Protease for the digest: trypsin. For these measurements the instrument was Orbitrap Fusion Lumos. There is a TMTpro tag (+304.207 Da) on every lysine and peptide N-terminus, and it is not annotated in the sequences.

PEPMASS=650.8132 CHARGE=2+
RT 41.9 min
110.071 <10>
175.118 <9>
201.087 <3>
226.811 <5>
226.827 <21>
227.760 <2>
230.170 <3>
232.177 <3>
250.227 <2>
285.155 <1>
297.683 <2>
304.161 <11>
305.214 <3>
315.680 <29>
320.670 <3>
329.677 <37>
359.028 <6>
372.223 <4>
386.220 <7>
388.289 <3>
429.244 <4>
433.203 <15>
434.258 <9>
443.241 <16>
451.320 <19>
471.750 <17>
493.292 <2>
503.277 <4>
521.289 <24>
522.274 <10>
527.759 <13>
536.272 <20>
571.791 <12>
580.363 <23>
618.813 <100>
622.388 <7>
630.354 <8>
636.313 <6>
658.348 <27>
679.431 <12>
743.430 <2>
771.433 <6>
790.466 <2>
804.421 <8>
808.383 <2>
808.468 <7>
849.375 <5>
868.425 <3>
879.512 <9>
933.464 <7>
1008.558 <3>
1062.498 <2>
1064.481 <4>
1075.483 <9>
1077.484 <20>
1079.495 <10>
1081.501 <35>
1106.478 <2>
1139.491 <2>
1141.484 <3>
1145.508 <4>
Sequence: M[Oxidation]GIMDEER
Confidence in the match: 90%
Other contenders: none
Theoretical neutral mass: 1299.6124 Da
Precursor mass error: -0.4 ppm
Intensity explained: 25%
Backbone bonds with an ion: 4 of 7
Precursor neutral mass: 1299.612 Da
Residues whose order the peaks leave open: G2-D5
Peak labels: 175.118 (y1); 304.161 (y2); 305.214 (whole tag); 433.203 (y3); 618.813 (p-CH4SO^2); 804.421 (b5-CH4SO); 849.375 (y7); 868.425 (b5); 933.464 (b6-CH4SO)